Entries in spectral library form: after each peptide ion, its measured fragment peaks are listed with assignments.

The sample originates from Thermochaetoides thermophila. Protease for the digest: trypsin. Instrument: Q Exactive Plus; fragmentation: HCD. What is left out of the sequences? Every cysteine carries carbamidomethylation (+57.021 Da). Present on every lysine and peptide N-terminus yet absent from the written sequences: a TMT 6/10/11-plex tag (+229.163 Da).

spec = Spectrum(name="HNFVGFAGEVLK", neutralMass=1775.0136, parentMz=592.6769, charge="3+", mass_to_charge=[110.071,120.080,173.466,177.102,185.164,187.071,201.123,205.097,219.112,229.118,230.170,241.139,245.183,248.180,258.108,276.133,286.139,292.162,300.175,300.676,314.172,314.673,333.155,341.697,350.209,364.207,367.228,375.272,376.275,384.205,392.216,392.718,452.254,466.252,481.271,488.357,489.359,501.770,530.281,580.805,588.427,594.801,600.344,627.337,628.339,699.402,699.463,717.469,727.408,756.481,773.490,774.491,783.428,784.429,845.528,903.503,931.497,992.598,1002.536,1027.571,1049.617,1059.556,1160.605,1188.597], i=[2,40,9,4,2,6,2,4,2,3,12,13,2,3,7,4,3,2,2,38,3,48,2,3,10,14,7,3,65,2,3,59,31,19,20,4,100,12,14,4,43,6,8,2,33,4,2,16,27,3,2,55,2,60,20,9,19,3,10,2,13,9,2,13], ann=["immonium H","immonium F","","int GF-CO","","int GE","int EV-CO","int GF","int FA","int EV","cleaved tag","b2(2+)","y2(2+)","","int AGE","int GFA","int GEV","","","","","b3(2+)","int GFAG","","","b4(2+)","b1","","y1","b5-NH3(2+)","","b5(2+)","","b6(2+)","b2","","y2","b7(2+)","b8(2+)","","y3","b9(2+)","a3","","b3","","y4-H2O","y4","b4","y5-H2O","","y5","","b5","y6","a6","b6","y7","b7","","y8","b8","a9","b9"])
Conf.: 99%

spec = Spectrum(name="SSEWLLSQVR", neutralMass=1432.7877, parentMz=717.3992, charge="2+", mass_to_charge=[110.071,158.092,173.149,173.466,175.119,176.159,188.159,216.097,230.170,248.180,257.160,289.206,290.185,315.258,317.201,318.180,343.253,367.209,376.274,404.232,416.721,454.229,455.223,459.239,472.249,473.264,489.277,505.280,533.276,539.338,556.290,574.374,602.358,638.405,691.361,702.398,708.392,715.446,719.354,753.430,781.401,796.475,804.441,832.439,881.492,901.522,931.529,936.510,945.522,1014.538,1030.560,1032.554,1049.583,1058.601,1091.627,1117.600,1142.597,1160.614,1204.616,1258.642,1259.659,1261.647,1275.651,1276.662], i=[6,6,5,23,37,5,5,9,80,5,13,7,6,20,15,5,43,5,16,9,5,5,5,12,5,5,11,7,39,17,6,5,13,12,7,9,31,14,54,8,5,11,5,73,10,32,9,5,36,7,14,18,5,5,55,27,10,16,26,11,16,10,28,100], ann=["","y1-NH3","","","y1","","","int SQ","cleaved tag","","y2-NH3","a1","","","b1","","","","","b2","","","","","y4-NH3","","y4","a3","b3","","","","y5","","a4","","prec-H2O(2+)","y6","b4","","","","a5","b5","","y7","","","b6","b7-H2O","y8","b7","","","","y9","b8-H2O","b8","","","","","",""])
Conf.: 99%

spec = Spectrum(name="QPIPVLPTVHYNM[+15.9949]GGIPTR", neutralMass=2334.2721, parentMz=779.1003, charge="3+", mass_to_charge=[110.071,169.133,171.113,173.470,175.119,181.097,183.149,197.128,199.107,211.144,230.170,248.180,270.688,273.134,280.165,284.686,301.129,310.212,330.233,333.212,343.253,356.192,358.228,373.218,376.275,382.745,439.287,455.281,540.370,549.277,567.363,568.364,581.276,600.345,607.854,656.404,683.383,689.387,697.861,729.861,736.491,746.880,747.379,757.764,764.486,773.430,797.426,849.576,852.463,861.424,877.569,884.460,960.490,1024.486,1057.661,1075.669,1097.547,1161.544,1174.737,1196.611,1214.701,1297.665,1394.716,1458.715], i=[36,10,7,10,13,15,7,15,10,6,26,10,25,5,7,19,7,13,17,17,8,9,59,20,7,6,7,6,12,15,5,89,17,14,12,12,10,7,22,20,14,6,8,17,100,6,40,9,8,22,95,7,55,27,6,14,39,20,19,6,14,7,33,13], ann=["immonium H","int PV-CO","int GI","","y1","int PT-H2O","int PI-CO","int PV","int PT","int PI","cleaved tag","","","int HY-CO","","","int HY","int IPV","a1","","","y3-NH3","b1","y3","","","","b2","a3","y10-CH4SO(2+)","","b3","y10(2+)","y6","","b10(2+)","y7-CH4SO","","y13-CH4SO(2+)","y13(2+)","a5","","y7","prec-CH4SO(3+)","b5","","y8-CH4SO","a6","y16-CH4SO(2+)","y8","b6","y16(2+)","y9-CH4SO","y9","b8-H2O","b8","y10-CH4SO","y10","b9","y11-CH4SO","","y12-CH4SO","y13-CH4SO","y13"])
Conf.: 99%

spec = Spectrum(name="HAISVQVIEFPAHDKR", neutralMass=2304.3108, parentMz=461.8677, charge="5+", mass_to_charge=[110.071,120.080,158.091,159.112,167.055,173.467,175.119,187.108,230.170,233.154,248.180,249.123,262.180,266.691,276.178,310.688,319.694,341.016,344.212,355.231,359.027,360.223,365.237,367.229,369.229,376.275,377.741,387.253,392.734,415.249,419.259,421.183,428.252,429.087,433.257,438.264,458.290,476.779,482.791,486.286,489.359,509.326,532.375,550.312,551.353,560.395,605.829,614.834,616.327,620.371,638.381,671.377,678.399,708.425,719.443,737.448,751.429,767.433,768.433,775.485,797.433,808.450,865.508,952.551], i=[18,37,7,8,9,10,19,8,31,20,16,7,11,26,9,31,23,10,13,9,100,16,6,11,10,58,17,9,8,40,7,7,11,38,43,25,7,72,13,62,28,7,19,33,22,23,12,42,8,21,34,14,7,7,11,31,7,9,14,8,7,19,19,9], ann=["immonium H","immonium F","y1-NH3","int SV-CO","","","y1","int SV","cleaved tag","","","","","y2(2+)","b3(2+)","b4-H2O(2+)","b4(2+)","","","","","b5-H2O(2+)","","b1","b5(2+)","","","","y4(2+)","","","int PAHD","y5(2+)","","b6(2+)","b2","","y6(2+)","b7(2+)","","","","y2","y7(2+)","b3","","y8-H2O(2+)","y8(2+)","","b4-H2O","b4","y9(2+)","","","b5-H2O","b5","","y4-NH3","","","","","b6","y6"])
Conf.: 99%

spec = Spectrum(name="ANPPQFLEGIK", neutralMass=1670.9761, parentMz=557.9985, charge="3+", mass_to_charge=[110.071,120.080,159.091,173.462,173.472,215.138,226.118,230.169,233.164,242.657,243.133,248.180,256.143,256.654,261.159,301.206,305.181,310.664,313.694,323.170,355.212,360.696,369.210,376.274,393.233,399.165,414.246,415.249,442.244,442.744,463.306,464.269,470.239,471.311,489.358,504.334,512.302,545.377,546.380,576.391,586.349,602.442,608.324,650.348,657.412,671.439,673.479,674.418,675.422,682.409,691.417,693.389,699.434,709.419,736.411,737.413,788.507,856.486,867.465,877.498,884.481,935.575,997.566,1183.625], i=[4,57,4,4,5,4,4,20,9,4,5,24,3,16,5,5,11,3,15,11,3,6,17,83,4,8,4,88,4,17,18,8,4,5,27,3,12,4,91,10,9,4,9,5,14,6,4,3,72,4,14,4,20,10,5,100,22,10,8,4,49,12,4,3], ann=["","immonium F","","","","int LE-CO","int PQ","cleaved tag","int FL-CO","","int LE","","","","int FL","b1","","","","int PPQ","","","","y1","","","","b2","","","","","int PPQF","","y2","","b3","","y3","","","","","","y4-H2O","","","","y4","","","","","a5","","b5","y5","a6","","","b6","y6","b7","b9"])
Conf.: 99%

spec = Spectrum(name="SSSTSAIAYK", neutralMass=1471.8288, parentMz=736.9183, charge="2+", mass_to_charge=[110.071,146.189,173.149,173.466,175.118,176.159,188.159,230.170,246.155,248.180,289.205,317.201,376.238,376.274,404.233,462.756,491.266,539.338,564.320,574.304,592.312,610.374,651.352,661.332,679.346,713.916,714.909,718.910,721.916,722.383,723.458,726.388,727.407,727.916,730.720,731.387,732.368,750.381,794.496,835.472,845.448,862.464,863.464,881.531,886.554,916.490,924.513,934.502,982.577,1026.525,1069.600,1076.103,1076.587,1085.100,1097.565,1115.577,1156.638,1168.630,1243.669,1283.650,1297.686,1300.703,1314.708,1315.707], i=[4,3,6,20,3,6,4,75,4,13,8,21,5,55,13,9,16,39,5,4,20,68,6,3,27,3,16,8,15,11,30,4,3,45,3,4,9,68,20,7,3,5,70,25,27,4,5,64,17,5,17,3,4,35,27,9,21,7,30,23,8,6,33,100], ann=["","","","","","","","cleaved tag","","","a1","b1","a2","y1","b2","","b3","y2","a4","b4-H2O","b4","y3","a5","b5-H2O","b5","","","","","a6","y4","","","prec-H2O(2+)","","","b6-H2O","b6","y5","a7","b7-H2O","","b7","y6","","b8-H2O","","b8","y7","","y8","","","","b9","","y9","","","","","","",""])
Conf.: 99%